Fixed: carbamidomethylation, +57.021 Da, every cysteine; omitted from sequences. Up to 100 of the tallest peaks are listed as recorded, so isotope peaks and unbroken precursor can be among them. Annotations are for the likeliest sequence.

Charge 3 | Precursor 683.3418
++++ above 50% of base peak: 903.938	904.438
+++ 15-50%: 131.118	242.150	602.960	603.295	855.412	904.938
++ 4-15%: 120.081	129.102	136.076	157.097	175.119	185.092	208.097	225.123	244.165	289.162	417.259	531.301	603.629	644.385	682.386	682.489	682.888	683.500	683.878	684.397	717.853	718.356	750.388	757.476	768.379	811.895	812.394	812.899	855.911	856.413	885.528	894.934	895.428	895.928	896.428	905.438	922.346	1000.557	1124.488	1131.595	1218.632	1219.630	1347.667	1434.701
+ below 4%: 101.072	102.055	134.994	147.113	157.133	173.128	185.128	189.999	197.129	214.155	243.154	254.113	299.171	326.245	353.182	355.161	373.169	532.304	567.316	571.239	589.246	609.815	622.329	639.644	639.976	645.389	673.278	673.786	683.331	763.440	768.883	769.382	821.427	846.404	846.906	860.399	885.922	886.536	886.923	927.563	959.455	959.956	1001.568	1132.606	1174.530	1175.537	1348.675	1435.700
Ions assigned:
175.12	y1 +R
289.16	y2 +N
417.26	y3 +K
531.30	y4 +N
644.39	y5 +L
757.48	y6 +L
885.53	y7 +Q
1000.56	y8 +D
1131.60	y9 +M
1218.63	y10 +S
609.82	y10²⁺
1347.67	y11 +E
1434.70	y12 +S
717.85	y12²⁺
768.38	y13²⁺ +T
811.90	y14²⁺ +S
855.41	y15²⁺ +S
903.94	y16²⁺ +P
602.96	y16³⁺
242.15	b2 +LQ
846.40	y15-H2O²⁺
894.93	y16-H2O²⁺
895.43	y16-NH3²⁺
959.46	y17-NH3²⁺
225.12	b2-NH3
214.16	a2
157.10	PS-CO internal
185.09	PS internal
373.17	PSST internal
589.25	PSSTSE internal
101.07	imm Q
102.06	imm E
243.15	b2 13C
532.30	y4 13C
603.30	y16³⁺ 13C
603.63	y16³⁺ 13C2
645.39	y5 13C
718.36	y12²⁺ 13C
768.88	y13²⁺ 13C
769.38	y13²⁺ 13C2
812.39	y14²⁺ 13C
812.90	y14²⁺ 13C2
846.91	y15-H2O²⁺ 13C
855.91	y15²⁺ 13C
856.41	y15²⁺ 13C2
886.54	y7 13C
895.93	y16-NH3²⁺ 13C
896.43	y16-NH3²⁺ 13C2
904.44	y16²⁺ 13C
904.94	y16²⁺ 13C2
905.44	y16²⁺ 13C3
959.96	y17-NH3²⁺ 13C
1001.57	y8 13C
1132.61	y9 13C
1219.63	y10 13C
1348.68	y11 13C
1435.70	y12 13C
Possible identities:
1) LQPSSTSESMDQLLNKNR, 99%
Calculated mass: 2047.0004 Da; Explained intensity: 74%; Backbone bonds with an ion: 16 of 17; Order not shown by the fragments: L1-Q2

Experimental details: Source organism: Homo sapiens. Fragmentation = HCD.